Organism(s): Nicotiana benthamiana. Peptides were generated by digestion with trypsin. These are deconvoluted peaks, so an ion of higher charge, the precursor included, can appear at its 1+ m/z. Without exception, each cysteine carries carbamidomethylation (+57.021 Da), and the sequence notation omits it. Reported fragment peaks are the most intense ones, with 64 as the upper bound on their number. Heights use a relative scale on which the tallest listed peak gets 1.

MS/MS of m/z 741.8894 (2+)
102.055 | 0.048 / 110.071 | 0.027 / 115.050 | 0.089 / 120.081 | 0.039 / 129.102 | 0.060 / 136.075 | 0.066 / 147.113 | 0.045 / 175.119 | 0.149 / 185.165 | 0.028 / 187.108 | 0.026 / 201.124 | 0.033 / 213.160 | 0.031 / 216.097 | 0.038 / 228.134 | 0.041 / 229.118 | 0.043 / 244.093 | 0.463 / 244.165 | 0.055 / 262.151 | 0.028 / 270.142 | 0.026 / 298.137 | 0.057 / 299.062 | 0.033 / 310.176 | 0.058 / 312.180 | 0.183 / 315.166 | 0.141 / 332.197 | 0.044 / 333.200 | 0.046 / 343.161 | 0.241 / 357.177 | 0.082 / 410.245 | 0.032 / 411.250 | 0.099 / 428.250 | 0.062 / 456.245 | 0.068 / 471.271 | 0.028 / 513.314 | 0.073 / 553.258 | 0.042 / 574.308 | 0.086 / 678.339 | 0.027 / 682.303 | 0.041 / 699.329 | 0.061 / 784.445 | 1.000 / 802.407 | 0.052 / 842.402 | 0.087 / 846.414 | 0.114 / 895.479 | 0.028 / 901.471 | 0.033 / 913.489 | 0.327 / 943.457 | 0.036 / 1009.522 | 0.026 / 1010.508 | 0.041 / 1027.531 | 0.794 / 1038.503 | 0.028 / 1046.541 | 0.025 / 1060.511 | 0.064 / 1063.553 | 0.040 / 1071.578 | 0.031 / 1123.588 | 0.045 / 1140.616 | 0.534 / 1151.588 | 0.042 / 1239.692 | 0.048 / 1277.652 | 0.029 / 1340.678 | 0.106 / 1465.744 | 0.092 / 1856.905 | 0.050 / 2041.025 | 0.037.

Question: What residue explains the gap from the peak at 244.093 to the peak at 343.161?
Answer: The spacing of 99.068 matches valine (V), whose residue mass is 99.068.

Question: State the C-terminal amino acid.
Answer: Arginine, R.

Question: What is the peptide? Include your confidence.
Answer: GGEVLNEPLYVHR (near certain, 99%)

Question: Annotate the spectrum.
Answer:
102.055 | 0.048 imm E / 110.071 | 0.027 imm H / 115.050 | 0.089 b2 / 120.081 | 0.039 ? / 129.102 | 0.060 ? / 136.075 | 0.066 imm Y / 147.113 | 0.045 ? / 175.119 | 0.149 y1 / 185.165 | 0.028 internal-VL-CO / 187.108 | 0.026 ? / 201.124 | 0.033 internal-EV-CO / 213.160 | 0.031 internal-VL / 216.097 | 0.038 a3 / 228.134 | 0.041 internal-LN / 229.118 | 0.043 internal-EV / 244.093 | 0.463 b3 / 244.165 | 0.055 ? / 262.151 | 0.028 ? / 270.142 | 0.026 ? / 298.137 | 0.057 ? / 299.062 | 0.033 ? / 310.176 | 0.058 ? / 312.180 | 0.183 y2 / 315.166 | 0.141 a4 / 332.197 | 0.044 ? / 333.200 | 0.046 ? / 343.161 | 0.241 b4 / 357.177 | 0.082 internal-LNE / 410.245 | 0.032 ? / 411.250 | 0.099 y3 / 428.250 | 0.062 a5 / 456.245 | 0.068 b5 / 471.271 | 0.028 ? / 513.314 | 0.073 ? / 553.258 | 0.042 b6-NH3 / 574.308 | 0.086 y4 / 678.339 | 0.027 ? / 682.303 | 0.041 b7-NH3 / 699.329 | 0.061 b7 / 784.445 | 1.000 y6 / 802.407 | 0.052 ? / 842.402 | 0.087 ? / 846.414 | 0.114 ? / 895.479 | 0.028 y7-H2O / 901.471 | 0.033 ? / 913.489 | 0.327 y7 / 943.457 | 0.036 ? / 1009.522 | 0.026 y8-H2O / 1010.508 | 0.041 y8-NH3 / 1027.531 | 0.794 y8 / 1038.503 | 0.028 ? / 1046.541 | 0.025 ? / 1060.511 | 0.064 ? / 1063.553 | 0.040 ? / 1071.578 | 0.031 ? / 1123.588 | 0.045 y9-NH3 / 1140.616 | 0.534 y9 / 1151.588 | 0.042 ? / 1239.692 | 0.048 y10 / 1277.652 | 0.029 ? / 1340.678 | 0.106 ? / 1465.744 | 0.092 ? / 1856.905 | 0.050 ? / 2041.025 | 0.037 ?.